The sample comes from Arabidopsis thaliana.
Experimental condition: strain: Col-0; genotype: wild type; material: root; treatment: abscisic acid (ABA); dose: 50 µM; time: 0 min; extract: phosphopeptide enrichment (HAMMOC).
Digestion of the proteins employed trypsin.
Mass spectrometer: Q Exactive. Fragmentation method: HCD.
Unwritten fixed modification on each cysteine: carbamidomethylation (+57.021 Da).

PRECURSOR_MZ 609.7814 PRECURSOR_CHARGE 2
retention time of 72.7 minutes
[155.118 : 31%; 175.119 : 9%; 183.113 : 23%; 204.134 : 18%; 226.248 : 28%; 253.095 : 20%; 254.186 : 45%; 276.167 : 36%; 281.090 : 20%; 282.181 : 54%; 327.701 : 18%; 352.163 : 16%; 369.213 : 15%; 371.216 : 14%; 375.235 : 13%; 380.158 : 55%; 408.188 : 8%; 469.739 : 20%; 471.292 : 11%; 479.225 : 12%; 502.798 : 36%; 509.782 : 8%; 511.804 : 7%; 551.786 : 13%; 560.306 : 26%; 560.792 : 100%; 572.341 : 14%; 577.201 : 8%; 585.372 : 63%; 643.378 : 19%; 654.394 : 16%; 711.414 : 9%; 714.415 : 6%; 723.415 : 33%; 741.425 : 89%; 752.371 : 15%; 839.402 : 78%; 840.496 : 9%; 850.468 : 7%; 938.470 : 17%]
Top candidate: S(+79.97)LVSS(+79.97)PLVTR 0.99
PTMs: phosphorylation on S1 and phosphorylation on S5; Formula: C46H85N13O21P2; Explained intensity: 69%; Bond coverage: 7 of 9; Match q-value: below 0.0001; Measured neutral mass: 1217.548 Da; Residues whose order the peaks leave open: S1-L2, P6-L7
Assigned peaks:
m/z 175.119: y1
m/z 276.167: y2
m/z 375.235: y3
m/z 585.372: y5
m/z 752.371: y6
m/z 839.402: y7
m/z 938.470: y8
m/z 469.739: y8++
m/z 281.090: b2
m/z 380.158: b3
m/z 471.292: y4-NH3
m/z 654.394: y6-H3PO4
m/z 327.701: y6-H3PO4++
m/z 741.425: y7-H3PO4
m/z 371.216: y7-H3PO4++
m/z 840.496: y8-H3PO4
m/z 183.113: b2-H3PO4
m/z 282.181: b3-H3PO4
m/z 369.213: b4-H3PO4
m/z 253.095: a2
m/z 352.163: a3
m/z 560.792: precursor-H3PO4++